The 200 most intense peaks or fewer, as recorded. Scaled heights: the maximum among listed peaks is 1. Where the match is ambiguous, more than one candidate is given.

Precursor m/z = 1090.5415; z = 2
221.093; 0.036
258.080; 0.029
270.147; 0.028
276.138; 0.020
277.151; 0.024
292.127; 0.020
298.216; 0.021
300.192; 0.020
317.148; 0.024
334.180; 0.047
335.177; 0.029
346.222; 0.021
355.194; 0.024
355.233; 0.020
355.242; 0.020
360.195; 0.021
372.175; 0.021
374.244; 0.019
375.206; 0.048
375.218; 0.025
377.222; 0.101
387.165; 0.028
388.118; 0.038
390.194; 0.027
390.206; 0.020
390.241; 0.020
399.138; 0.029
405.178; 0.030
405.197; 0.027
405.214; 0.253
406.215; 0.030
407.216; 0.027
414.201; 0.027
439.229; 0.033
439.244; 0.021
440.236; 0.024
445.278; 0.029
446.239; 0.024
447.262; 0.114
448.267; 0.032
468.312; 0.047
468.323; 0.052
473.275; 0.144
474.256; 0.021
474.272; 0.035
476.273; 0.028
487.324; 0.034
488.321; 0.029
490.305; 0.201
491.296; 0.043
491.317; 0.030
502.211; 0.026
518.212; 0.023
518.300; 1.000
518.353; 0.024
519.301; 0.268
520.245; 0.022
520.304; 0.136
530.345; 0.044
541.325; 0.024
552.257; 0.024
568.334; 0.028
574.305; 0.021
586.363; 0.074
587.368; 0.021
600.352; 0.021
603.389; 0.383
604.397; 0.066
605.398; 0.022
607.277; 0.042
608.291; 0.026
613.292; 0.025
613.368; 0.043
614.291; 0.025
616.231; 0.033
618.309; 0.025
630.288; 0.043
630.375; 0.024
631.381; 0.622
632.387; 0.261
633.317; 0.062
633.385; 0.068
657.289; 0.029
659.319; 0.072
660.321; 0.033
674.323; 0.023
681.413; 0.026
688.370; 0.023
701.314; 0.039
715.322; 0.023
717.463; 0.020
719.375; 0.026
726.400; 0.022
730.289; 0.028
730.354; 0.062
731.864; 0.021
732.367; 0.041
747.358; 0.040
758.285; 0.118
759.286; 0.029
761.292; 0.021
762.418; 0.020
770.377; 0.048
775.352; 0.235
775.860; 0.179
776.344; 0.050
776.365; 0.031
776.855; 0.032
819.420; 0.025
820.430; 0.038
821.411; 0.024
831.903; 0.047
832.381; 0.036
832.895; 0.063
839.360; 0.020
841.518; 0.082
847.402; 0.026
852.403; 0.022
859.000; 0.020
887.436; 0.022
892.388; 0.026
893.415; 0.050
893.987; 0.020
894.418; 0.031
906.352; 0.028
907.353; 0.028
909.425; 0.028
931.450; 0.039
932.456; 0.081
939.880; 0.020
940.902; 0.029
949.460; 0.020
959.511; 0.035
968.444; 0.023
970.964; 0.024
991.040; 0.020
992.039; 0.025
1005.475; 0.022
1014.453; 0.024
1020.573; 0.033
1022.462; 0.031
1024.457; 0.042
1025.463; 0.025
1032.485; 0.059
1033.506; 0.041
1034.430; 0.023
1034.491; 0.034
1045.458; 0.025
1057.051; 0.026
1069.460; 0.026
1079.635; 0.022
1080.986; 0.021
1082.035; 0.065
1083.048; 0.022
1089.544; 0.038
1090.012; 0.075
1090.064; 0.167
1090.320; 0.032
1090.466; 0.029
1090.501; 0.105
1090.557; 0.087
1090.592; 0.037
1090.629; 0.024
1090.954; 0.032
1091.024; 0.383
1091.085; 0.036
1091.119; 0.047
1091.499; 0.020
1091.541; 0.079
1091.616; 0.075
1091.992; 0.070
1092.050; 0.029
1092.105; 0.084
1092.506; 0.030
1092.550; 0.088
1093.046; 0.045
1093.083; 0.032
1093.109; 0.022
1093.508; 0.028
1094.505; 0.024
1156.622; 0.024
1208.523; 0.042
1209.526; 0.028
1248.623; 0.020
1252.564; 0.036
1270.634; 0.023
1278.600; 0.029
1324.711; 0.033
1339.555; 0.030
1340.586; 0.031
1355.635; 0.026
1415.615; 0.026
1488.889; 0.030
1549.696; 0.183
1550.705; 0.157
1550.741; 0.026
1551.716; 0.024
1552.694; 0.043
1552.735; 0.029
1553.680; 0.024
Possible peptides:
- AIGYLIPLMDAEYAGYYTR (prob. 0.99)
Modifications: none; Intensity explained: 46%; Cleavages seen: 10 of 18; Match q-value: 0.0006
Marked peaks: {"221.093": "internal GY", "292.127": "internal YAG", "390.241": "internal YLI", "405.214": "b4", "406.215": "b4 M+1", "439.229": "y3", "447.262": "internal IGYL", "448.267": "internal IGYL M+1", "490.305": "a5", "518.300": "b5", "519.301": "b5 M+1", "520.304": "b5 M+2", "603.389": "a6", "604.397": "a6 M+1", "605.398": "a6 M+2", "613.368": "b6-H2O", "631.381": "b6", "632.387": "b6 M+1", "633.385": "b6 M+2", "657.289": "internal PLMDAE", "659.319": "y5", "660.321": "y5 M+1", "730.354": "y6", "775.352": "y13++", "775.860": "y13++ M+1", "776.365": "y13++ M+2", "831.903": "y14++", "841.518": "b8", "893.415": "y7", "894.418": "y7 M+1", "1022.462": "y8", "1082.035": "precursor-NH3++", "1208.523": "y10", "1209.526": "y10 M+1", "1339.555": "y11", "1549.696": "y13", "1550.705": "y13 M+1", "1551.716": "y13 M+2"}

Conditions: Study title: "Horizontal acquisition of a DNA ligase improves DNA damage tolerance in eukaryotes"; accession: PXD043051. The biological source of the sample is Adineta vaga. Enzyme used for proteolysis: trypsin. Instrument: timsTOF Pro.